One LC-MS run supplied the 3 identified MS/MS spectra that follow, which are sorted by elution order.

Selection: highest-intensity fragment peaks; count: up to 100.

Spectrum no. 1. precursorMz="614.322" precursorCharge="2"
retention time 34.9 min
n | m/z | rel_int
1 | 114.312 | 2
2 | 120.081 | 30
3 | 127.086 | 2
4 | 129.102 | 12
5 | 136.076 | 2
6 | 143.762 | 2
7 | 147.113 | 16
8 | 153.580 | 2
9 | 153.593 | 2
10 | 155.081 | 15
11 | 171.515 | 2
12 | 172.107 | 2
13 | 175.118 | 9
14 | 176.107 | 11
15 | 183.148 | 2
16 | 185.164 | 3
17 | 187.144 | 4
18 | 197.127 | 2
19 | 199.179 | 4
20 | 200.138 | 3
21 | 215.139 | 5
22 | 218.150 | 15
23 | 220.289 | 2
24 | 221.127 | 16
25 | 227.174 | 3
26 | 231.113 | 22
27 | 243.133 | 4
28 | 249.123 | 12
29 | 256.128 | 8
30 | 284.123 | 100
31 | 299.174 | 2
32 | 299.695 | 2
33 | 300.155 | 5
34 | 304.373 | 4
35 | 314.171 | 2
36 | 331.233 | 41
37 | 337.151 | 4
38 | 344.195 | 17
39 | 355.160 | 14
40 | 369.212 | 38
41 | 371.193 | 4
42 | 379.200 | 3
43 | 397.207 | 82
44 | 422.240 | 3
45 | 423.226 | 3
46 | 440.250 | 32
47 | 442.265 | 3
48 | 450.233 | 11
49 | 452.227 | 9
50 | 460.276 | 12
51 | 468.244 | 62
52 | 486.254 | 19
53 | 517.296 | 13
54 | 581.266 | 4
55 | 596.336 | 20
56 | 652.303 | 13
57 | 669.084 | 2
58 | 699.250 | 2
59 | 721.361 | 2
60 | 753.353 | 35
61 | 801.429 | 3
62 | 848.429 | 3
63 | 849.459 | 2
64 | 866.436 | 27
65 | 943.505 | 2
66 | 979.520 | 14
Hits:
  FTILTAEYNR | very high, 99%
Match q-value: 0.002 | Precursor neutral mass: 1226.629 Da | Residues whose order the peaks leave open: F1-T2, Y8-N9
Explained peaks: F immonium = 120.081, Y immonium = 136.076, y1 = 175.118, a2 = 221.127, b2-H2O = 231.113, b2 = 249.123, b3-H2O = 344.195, y3 = 452.227, y4 = 581.266, y5 = 652.303, y6 = 753.353, y7-H2O = 848.429, y7 = 866.436, y8 = 979.520

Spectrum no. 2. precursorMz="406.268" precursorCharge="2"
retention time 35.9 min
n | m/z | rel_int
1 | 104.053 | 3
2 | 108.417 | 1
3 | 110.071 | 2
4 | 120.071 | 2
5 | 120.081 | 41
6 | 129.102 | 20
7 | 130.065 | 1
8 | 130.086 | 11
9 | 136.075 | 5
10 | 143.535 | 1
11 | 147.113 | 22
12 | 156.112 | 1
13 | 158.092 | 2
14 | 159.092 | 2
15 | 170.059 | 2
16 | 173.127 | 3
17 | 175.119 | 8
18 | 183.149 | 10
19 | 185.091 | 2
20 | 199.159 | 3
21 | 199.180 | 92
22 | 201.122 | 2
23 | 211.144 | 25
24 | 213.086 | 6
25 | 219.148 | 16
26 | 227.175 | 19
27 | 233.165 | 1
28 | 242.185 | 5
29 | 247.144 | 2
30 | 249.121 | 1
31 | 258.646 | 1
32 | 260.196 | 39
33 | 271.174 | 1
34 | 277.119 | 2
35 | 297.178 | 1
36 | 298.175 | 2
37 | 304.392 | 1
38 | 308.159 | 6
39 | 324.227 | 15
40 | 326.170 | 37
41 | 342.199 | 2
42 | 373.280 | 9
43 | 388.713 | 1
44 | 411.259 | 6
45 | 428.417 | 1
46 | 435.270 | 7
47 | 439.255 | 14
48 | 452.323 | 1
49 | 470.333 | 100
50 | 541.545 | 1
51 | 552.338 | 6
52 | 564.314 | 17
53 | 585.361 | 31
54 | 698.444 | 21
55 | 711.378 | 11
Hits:
  LLDPLLK | high, 90%
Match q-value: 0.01 | Precursor neutral mass: 810.521 Da | Residues whose order the peaks leave open: none
Explained peaks: y1-H2O = 129.102, y1-NH3 = 130.086, y1 = 147.113, int(PL-CO) = 183.149, int(DP-CO) = 185.091, a2 = 199.180, int(PL) = 211.144, int(DP) = 213.086, b2 = 227.175, y2-H2O = 242.185, y2 = 260.196, int(PLL) = 324.227, int(LDP) = 326.170, b3 = 342.199, y3 = 373.280, a4 = 411.259, b4 = 439.255, y4-H2O = 452.323, y4 = 470.333, b5 = 552.338, y5 = 585.361, y6 = 698.444

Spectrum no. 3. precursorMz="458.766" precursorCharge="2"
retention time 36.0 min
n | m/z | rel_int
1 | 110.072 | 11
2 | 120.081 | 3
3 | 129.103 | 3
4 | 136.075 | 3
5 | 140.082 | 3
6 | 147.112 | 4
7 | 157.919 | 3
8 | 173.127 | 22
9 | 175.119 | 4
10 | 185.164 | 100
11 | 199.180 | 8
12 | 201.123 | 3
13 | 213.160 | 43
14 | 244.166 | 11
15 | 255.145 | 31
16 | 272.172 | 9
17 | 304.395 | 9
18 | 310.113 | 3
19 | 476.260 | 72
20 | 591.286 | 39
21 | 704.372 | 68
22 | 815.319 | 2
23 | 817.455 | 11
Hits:
  VLLDFGPR | high, 95%
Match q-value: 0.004 | Precursor neutral mass: 915.517 Da | Residues whose order the peaks leave open: F5-G6
Explained peaks: F immonium = 120.081, y1 = 175.119, a2 = 185.164, b2 = 213.160, y2-NH3 = 255.145, y2 = 272.172, y4 = 476.260, y5 = 591.286, y6 = 704.372, y7 = 817.455

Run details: Sample origin: Prorocentrum donghaiense. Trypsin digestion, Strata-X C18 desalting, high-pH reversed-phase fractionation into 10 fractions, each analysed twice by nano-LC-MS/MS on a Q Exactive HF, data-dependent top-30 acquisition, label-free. Experimental condition: material: cells (field phytoplankton); setting: coastal sea, dinoflagellate bloom area; extract: tryptic peptides, high-pH reversed-phase fraction. Enzyme: trypsin. MS2 spectra: HCD, acquired on Q Exactive HF.